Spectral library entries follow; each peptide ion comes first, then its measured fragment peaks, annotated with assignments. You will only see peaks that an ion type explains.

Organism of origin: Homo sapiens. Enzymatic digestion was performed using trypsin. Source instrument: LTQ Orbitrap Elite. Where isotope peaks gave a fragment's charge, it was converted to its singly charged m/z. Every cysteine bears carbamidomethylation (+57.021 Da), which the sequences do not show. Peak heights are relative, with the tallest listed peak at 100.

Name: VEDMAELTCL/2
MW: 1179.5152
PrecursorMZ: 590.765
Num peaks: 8
132.1019 22 y1
133.0436 58 immonium C(cam)
201.1243 31 a2
274.1214 36 y2-H2O
292.1318 100 y2
344.1477 30 b3
393.1801 17 y3
675.2635 30 b6
Conf.: almost certain, 99%